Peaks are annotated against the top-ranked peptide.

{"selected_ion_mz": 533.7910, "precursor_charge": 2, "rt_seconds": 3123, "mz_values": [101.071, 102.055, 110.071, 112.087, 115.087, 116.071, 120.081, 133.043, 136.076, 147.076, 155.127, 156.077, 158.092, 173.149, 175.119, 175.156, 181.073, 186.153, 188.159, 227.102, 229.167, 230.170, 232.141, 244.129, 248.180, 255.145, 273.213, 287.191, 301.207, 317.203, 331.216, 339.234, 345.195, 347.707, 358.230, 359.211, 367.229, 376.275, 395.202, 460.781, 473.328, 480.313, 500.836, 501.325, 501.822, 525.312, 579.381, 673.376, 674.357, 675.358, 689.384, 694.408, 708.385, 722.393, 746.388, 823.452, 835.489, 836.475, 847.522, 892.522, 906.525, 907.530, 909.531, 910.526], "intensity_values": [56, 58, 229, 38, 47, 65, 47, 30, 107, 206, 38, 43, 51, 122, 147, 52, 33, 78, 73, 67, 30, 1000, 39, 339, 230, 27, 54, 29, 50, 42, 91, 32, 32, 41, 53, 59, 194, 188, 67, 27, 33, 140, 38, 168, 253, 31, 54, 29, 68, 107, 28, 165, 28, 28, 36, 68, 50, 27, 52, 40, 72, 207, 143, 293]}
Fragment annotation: 147.076 y1; 244.129 y2; 367.229 b1; 480.313 b2; 579.381 b3; 694.408 b4; 347.707 b4^2; 823.452 b5; 227.102 y2-NH3; 339.234 a1; 101.071 Imm-Q; 102.055 Imm-E; 110.071 Imm-H; 230.170 cleaved tag
Ranking:
1. [TMT6plex]-HLVDEPQ: high
Mods: a TMT 6/10/11-plex tag on the N-terminus
Calculated mass: 1065.5658 Da
Mass error: +1.6 ppm
From protein: Albumin (ALB, P02769)
Position in protein: 402-408
Measured neutral mass: 1065.567 Da

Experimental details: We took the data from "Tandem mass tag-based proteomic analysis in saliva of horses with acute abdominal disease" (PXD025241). This one is from Equus caballus. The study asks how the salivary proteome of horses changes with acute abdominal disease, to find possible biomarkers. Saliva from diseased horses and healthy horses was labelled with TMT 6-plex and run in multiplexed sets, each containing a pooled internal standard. Saliva collected by Salivette; acetone precipitation, DTT reduction, iodoacetamide alkylation, trypsin digestion, TMT 6-plex labelling with pooled internal standard; nano-LC (UltiMate 3000 RSLCnano) with Q Exactive Plus MS/MS. Conditions of this sample: material: saliva; mixed conditions: acute abdominal disease and healthy horses with pooled internal standard. The protease here was trypsin. Recorded on Q Exactive Plus.